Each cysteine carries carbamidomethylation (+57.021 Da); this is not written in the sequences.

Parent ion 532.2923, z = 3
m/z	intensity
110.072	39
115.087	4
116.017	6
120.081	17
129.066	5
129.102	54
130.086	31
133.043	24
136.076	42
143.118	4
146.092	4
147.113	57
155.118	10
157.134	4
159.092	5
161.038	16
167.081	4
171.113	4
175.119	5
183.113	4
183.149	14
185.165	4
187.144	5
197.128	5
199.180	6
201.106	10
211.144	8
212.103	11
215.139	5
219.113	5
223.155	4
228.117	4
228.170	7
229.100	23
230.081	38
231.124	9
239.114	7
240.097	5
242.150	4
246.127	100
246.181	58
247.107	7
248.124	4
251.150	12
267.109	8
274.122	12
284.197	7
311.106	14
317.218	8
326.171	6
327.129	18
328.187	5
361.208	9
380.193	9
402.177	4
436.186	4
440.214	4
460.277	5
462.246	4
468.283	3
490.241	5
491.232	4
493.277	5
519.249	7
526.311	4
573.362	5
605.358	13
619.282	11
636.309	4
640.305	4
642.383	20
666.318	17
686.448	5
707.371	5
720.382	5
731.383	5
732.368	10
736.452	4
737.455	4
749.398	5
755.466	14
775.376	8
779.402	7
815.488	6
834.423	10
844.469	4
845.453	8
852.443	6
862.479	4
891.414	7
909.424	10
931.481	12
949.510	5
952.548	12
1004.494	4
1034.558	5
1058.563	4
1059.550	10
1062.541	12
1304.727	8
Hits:
1) CIQQLHELLVDVK (secure)
Formula: C70H119N19O21S | Error: +0.1 ppm | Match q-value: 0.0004 | Precursor neutral mass: 1593.855 Da
Fragment ions:
ion	m/z
Imm-H	110.072
y1-H2O	129.102
y1-NH3	130.086
a1	133.043
y1	147.113
y2-H2O	228.170
a2	246.127
y2	246.181
b2	274.122
int. LVD	328.187
y3	361.208
int. LHE	380.193
b3	402.177
y4	460.277
int. LHEL	493.277
y5	573.362
y6	686.448
y7	815.488
b7-H2O	891.414
b7	909.424
y8	952.548
b8-H2O	1004.494
y11-NH3	1304.727

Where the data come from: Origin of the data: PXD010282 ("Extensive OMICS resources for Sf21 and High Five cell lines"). Species listed for the study: Spodoptera frugiperda and Trichoplusia ni. Sample conditions: strain: Sf21; material: cells; extract: tryptic peptides, high pH reversed-phase prefractionated; method: MaxQuant Andromeda peak list, HCD FTMS. The digest was prepared with trypsin. Fragment m/z values are singly charged equivalents where a charge could be assigned, and as recorded otherwise.